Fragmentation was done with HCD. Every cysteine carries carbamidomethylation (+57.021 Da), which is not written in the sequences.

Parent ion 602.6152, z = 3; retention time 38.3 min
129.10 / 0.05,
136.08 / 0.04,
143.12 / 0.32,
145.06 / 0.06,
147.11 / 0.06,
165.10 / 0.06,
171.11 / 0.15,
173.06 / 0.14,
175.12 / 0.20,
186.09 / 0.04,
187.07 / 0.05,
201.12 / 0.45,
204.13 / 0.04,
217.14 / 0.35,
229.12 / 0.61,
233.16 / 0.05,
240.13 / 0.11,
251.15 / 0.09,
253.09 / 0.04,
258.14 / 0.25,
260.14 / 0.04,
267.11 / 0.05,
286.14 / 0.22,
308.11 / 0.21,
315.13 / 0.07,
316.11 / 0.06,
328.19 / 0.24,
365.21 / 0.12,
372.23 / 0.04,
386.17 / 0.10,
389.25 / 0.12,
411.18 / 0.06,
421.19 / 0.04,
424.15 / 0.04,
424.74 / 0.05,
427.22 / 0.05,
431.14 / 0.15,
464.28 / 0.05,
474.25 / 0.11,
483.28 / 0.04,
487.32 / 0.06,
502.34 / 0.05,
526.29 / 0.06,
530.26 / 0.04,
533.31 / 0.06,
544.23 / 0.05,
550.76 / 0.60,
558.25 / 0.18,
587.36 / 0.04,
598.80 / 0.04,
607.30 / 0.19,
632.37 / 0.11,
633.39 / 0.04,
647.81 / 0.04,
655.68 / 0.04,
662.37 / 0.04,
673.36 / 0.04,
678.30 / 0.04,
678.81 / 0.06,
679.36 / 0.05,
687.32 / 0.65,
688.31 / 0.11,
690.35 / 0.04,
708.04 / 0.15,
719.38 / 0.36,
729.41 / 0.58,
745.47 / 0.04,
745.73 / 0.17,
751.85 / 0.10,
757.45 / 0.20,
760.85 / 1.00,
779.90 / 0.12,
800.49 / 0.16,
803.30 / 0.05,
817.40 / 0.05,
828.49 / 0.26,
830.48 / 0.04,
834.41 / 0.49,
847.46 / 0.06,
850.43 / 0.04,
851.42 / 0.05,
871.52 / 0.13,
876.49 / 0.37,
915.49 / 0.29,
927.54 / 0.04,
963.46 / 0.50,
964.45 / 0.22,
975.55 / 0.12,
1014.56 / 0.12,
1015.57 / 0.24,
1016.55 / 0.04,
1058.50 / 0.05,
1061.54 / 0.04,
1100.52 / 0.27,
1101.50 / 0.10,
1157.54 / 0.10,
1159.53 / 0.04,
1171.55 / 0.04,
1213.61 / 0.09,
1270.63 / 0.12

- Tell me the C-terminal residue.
  R (arginine).

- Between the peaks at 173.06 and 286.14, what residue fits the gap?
  The residue matching the gap of 113.08 is leucine or isoleucine (L/I), residue mass 113.08.

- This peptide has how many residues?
  Number of residues: 15.

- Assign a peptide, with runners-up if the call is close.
  DGLFCLHEN[Deamidated]GCITLR, 99%

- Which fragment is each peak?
  175.12  y1+
389.25  y3+
502.34  y4+
662.37  y5+
719.38  y6+
834.41  y7+
963.46  y8+
1100.52  y9+
550.76  y9++
607.30  y10++
687.32  y11++
760.85  y12++
817.40  y13++
173.06  b2+
286.14  b3+
544.23  b9++
372.23  y3-NH3+
598.80  y10-NH3++
678.81  y11-NH3++
751.85  y12-H2O++
688.31  b6-H2O+
145.06  a2+
258.14  a3+
411.18  CLH internal
421.19  LFC internal
558.25  FCLH internal

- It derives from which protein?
  WD repeat-containing protein 11 (WDR11, Q9BZH6), residues 301 to 315.